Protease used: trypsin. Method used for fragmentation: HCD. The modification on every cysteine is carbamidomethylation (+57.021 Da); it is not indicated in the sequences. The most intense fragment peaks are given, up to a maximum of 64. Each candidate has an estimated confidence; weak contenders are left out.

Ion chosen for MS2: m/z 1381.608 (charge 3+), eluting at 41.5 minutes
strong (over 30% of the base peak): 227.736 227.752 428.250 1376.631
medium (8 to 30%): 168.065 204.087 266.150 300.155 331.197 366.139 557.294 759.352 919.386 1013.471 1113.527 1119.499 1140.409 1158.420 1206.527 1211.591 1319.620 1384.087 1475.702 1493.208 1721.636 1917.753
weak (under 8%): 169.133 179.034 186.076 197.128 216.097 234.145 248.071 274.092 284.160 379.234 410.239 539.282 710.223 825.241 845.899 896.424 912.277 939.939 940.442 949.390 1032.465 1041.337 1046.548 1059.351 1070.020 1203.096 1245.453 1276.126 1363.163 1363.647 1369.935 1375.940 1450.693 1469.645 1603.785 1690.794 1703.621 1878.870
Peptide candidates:
1) SCGSSCADSFVSSSSSQPVSIFSTSQVGLSSLCSDEPPSK (confident)
Mods: only the fixed ones | Theoretical neutral mass: 4141.8038 Da | Neutral mass: 4141.802 Da
Fragment matches: 169.13 is int(PV-CO); 197.13 is int(PV); 216.10 is int(SQ); 234.15 is y2; 248.07 is b2; 266.15 is int(PVS-H2O); 284.16 is int(PVS); 331.20 is y3; 410.24 is y4-H2O; 428.25 is y4; 539.28 is y5-H2O; 557.29 is y5; 710.22 is b7; 759.35 is y7; 825.24 is b8; 845.90 is y16²⁺; 896.42 is y17²⁺; 912.28 is b9; 919.39 is y8; 939.94 is y18²⁺; 940.44 is y18²⁺ isotope; 1013.47 is y19²⁺; 1032.47 is y9; 1041.34 is b10-H2O; 1059.35 is b10; 1070.02 is y20²⁺; 1113.53 is y21²⁺; 1119.50 is y10; 1140.41 is b11-H2O; 1158.42 is b11; 1206.53 is y11; 1211.59 is y23²⁺; 1245.45 is b12; 1319.62 is y12; 1375.94 is precursor-NH3³⁺; 1376.63 is y13; 1475.70 is y14; 1493.21 is y29²⁺; 1690.79 is y16; 1703.62 is b17-H2O; 1721.64 is b17; 1878.87 is y18; 1917.75 is b19